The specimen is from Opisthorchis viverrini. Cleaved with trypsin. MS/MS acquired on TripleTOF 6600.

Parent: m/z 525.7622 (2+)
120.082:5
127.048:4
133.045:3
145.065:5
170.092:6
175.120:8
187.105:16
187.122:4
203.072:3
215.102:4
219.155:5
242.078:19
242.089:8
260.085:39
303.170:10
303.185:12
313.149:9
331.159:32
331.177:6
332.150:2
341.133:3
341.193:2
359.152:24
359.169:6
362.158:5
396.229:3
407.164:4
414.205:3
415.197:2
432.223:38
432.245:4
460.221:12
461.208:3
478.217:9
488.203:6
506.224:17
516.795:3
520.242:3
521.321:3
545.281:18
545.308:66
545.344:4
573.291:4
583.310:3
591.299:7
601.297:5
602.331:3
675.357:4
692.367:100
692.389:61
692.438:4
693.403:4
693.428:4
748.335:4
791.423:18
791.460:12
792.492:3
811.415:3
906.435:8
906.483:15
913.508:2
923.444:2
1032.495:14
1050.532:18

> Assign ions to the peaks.
imm. F (120.082); b2-H2O (127.048); y1 (175.120); int DV (215.102); b3-H2O (242.078); b3 (260.085); b4 (359.152); y6^2+ (396.229); y3-H2O (414.205); y3-NH3 (415.197); y3 (432.223); b5 (506.224); y4 (545.308); b6-H2O (601.297); y5-NH3 (675.357); y5 (692.367); y6 (791.460); y7 (906.483); parent (1050.532)

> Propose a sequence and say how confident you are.
GSDVFIEQR (prob. 0.99)

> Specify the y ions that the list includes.
y1, y3, y4, y5, y6 and y7.